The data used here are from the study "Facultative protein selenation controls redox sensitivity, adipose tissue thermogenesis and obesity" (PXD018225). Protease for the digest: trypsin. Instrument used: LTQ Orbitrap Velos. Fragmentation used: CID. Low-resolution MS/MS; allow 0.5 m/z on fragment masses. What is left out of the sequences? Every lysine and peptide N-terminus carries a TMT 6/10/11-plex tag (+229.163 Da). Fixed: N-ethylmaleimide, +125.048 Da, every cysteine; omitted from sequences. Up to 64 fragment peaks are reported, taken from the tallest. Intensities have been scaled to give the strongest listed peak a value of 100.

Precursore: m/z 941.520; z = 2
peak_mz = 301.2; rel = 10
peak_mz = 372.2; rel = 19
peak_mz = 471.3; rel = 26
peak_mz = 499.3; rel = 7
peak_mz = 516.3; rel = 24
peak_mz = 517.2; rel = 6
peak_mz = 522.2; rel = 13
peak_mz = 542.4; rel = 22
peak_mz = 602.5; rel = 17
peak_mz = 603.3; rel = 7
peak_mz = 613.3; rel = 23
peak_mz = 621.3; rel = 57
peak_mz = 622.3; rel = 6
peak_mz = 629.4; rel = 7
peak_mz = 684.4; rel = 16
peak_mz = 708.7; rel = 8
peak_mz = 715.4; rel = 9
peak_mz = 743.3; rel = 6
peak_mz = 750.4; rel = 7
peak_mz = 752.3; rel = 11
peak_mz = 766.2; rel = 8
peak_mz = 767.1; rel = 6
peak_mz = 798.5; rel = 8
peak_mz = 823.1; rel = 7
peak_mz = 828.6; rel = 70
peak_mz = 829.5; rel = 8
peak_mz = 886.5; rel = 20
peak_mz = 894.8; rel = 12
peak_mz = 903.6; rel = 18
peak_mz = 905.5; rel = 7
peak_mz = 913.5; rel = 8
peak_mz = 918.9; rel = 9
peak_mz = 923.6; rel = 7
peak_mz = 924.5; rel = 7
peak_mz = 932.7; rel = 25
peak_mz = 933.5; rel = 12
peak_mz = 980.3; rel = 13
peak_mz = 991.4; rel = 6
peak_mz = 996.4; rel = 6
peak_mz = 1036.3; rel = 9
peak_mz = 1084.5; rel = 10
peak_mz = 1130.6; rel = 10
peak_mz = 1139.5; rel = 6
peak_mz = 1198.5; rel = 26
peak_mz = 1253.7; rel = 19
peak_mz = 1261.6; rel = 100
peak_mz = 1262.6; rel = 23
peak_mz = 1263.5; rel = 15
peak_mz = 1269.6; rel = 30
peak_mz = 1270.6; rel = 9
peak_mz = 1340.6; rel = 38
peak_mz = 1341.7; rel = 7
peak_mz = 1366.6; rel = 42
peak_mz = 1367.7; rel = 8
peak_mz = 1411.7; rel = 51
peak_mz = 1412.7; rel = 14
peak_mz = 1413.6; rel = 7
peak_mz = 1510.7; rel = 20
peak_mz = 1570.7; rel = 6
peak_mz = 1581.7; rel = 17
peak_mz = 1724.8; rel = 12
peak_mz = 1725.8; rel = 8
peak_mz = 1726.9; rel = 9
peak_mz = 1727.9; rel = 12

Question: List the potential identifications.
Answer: AAVAAANCINIPLMR
P(correct): 0.99
Lower-ranked matches: none

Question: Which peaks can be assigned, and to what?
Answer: b1 (301.2) | b2 (372.2) | b3 (471.3) | y4-NH3 (499.3) | y4 (516.3) | y4 isotope (517.2) | b4 (542.4) | b5 (613.3) | y5 (629.4) | b6 (684.4) | y6 (743.3) | b7 (798.5) | parent-H2O 2+ (932.7) | y8 (1084.5) | b9 (1139.5) | y9 (1198.5) | b10 (1253.7) | y10 (1269.6) | y10 isotope (1270.6) | y11 (1340.6) | y11 isotope (1341.7) | b11 (1366.6) | b11 isotope (1367.7) | y12 (1411.7) | y12 isotope (1412.7) | y13 (1510.7) | y14 (1581.7)

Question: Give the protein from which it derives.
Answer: Sideroflexin-1 (Sfxn1, Q99JR1), residues 183 to 197; it is shared, with other genes numbering 1.

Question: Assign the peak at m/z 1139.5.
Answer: m/z 1139.5: b9, the first 9 residues (AAVAAANCI), charge 1+.

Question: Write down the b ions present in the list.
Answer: b1, b2, b3, b4, b5, b6, b7, b9, b10 and b11.

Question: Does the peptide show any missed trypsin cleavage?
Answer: Zero.